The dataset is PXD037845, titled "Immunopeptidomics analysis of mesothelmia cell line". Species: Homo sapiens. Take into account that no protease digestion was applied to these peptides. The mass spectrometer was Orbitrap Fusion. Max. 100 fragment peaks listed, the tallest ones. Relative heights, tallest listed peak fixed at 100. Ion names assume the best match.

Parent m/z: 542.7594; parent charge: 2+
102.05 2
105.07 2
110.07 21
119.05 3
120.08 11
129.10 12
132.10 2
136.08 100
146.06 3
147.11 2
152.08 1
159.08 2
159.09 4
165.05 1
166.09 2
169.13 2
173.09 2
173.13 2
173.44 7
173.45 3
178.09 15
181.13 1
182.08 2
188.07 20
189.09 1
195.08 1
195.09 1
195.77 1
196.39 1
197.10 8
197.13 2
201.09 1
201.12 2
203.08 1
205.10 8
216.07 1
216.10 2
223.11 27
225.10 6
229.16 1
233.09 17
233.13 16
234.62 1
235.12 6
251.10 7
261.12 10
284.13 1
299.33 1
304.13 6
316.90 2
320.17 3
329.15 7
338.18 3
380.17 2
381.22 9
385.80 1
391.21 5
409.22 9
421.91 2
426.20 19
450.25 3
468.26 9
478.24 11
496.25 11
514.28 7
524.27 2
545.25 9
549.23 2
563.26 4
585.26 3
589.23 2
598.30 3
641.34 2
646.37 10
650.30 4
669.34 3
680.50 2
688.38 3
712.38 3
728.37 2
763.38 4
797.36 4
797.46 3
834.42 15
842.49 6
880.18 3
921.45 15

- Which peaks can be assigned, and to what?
  Imm-Y (136.08); a2 (223.11); Imm-H (110.07); y3 (426.20); b2-H2O (233.09); internal PY-CO (233.13); y7 (834.42); y8 (921.45); Imm-F (120.08); internal PY (261.12); y4-H2O (545.25); internal ALSH (409.22); internal SH-CO (197.10); b2 (251.10); y2 (329.15); b3-H2O (304.13); internal HP (235.12); internal SH (225.10); y6 (763.38); y5 (650.30); y4 (563.26); internal LSH (338.18); internal LSH-H2O (320.17); internal LS-CO (173.13); internal LS (201.12); y1 (166.09); internal SA (159.08)

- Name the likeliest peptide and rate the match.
  YSALSHPYF (99%)

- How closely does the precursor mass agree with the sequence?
  Against the calculated m/z of 542.7585, the error is +1.6 ppm.

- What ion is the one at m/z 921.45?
  Assignment for m/z 921.45: y8, i.e. the last 8 residues (SALSHPYF), charge 1+.